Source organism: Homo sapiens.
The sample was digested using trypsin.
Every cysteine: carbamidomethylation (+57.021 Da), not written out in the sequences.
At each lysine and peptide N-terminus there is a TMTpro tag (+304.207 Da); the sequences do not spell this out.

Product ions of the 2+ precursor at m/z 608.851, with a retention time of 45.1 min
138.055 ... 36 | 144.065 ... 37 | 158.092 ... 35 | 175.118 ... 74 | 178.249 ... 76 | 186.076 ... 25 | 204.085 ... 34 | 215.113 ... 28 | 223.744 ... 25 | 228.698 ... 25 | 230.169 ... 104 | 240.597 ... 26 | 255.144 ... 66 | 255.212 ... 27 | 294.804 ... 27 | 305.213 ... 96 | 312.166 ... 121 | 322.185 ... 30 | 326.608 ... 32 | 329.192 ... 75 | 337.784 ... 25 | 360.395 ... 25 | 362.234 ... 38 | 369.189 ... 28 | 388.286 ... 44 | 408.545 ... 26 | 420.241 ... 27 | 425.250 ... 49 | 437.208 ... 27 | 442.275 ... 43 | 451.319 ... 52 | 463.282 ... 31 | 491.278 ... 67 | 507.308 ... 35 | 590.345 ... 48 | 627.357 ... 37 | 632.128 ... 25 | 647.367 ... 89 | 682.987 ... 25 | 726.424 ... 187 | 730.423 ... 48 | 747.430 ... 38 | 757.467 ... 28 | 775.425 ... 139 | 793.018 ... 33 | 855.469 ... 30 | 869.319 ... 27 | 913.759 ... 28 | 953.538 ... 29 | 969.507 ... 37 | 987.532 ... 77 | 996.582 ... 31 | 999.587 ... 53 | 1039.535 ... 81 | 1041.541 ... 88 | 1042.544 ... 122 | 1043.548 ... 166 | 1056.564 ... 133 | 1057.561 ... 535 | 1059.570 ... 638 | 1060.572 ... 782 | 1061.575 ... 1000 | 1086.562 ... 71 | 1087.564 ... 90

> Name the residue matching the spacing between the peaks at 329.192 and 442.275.
The interval measures 113.083 and matches leucine or isoleucine (L/I), residue mass 113.084.

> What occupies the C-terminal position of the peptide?
Arginine, symbol R.

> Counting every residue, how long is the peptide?
A total of 9 residues.

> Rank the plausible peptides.
GEVGQIGPR 0.99

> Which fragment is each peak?
726.424 is y7 | 775.425 is b5 | 312.166 is y3-NH3 | 305.213 is whole tag | 647.367 is b4 | 329.192 is y3 | 175.118 is y1 | 491.278 is b2 | 255.144 is y2-NH3 | 425.250 is y4-NH3 | 590.345 is b3 | 442.275 is y4 | 362.234 is b1 | 747.430 is a5 | 627.357 is y6 | 158.092 is y1-NH3 | 463.282 is a2 | 855.469 is y8

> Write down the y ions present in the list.
y1, y3, y4, y6, y7 and y8.